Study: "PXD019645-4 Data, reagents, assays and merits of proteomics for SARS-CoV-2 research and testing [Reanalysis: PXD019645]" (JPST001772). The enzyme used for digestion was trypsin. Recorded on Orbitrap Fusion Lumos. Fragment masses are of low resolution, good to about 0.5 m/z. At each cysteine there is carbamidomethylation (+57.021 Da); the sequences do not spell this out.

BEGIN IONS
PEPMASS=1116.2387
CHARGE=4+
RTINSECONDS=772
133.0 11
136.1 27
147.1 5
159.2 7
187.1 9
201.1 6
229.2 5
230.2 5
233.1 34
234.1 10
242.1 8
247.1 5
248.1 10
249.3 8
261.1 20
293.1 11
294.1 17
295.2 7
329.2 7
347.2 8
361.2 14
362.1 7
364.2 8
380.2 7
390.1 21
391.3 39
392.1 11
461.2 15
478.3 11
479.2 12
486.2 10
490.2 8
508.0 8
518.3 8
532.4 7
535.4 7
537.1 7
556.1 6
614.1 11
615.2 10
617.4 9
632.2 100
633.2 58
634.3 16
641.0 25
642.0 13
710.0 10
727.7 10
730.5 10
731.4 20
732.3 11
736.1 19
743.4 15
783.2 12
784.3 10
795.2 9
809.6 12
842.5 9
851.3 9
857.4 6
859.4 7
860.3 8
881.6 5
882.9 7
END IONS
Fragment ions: 147.1 = y1; 294.1 = y2; 391.3 = y3; 478.3 = y4; 535.4 = y5; 632.2 = y6; 731.4 = y7; 859.4 = y8; 727.7 = y21+++; 461.2 = y4-NH3; 518.3 = y5-NH3; 201.1 = b2-H2O; 136.1 = Imm-Y; 392.1 = y3 13C; 732.3 = y7 13C
Top candidate: MSCM[Oxidation]DNKDGSCSVEYIPYEAGTYSLNVTYGGHQVPGSPFK (more likely than not) or M[Oxidation]SCMDNKDGSCSVEYIPYEAGTYSLNVTYGGHQVPGSPFK (less likely)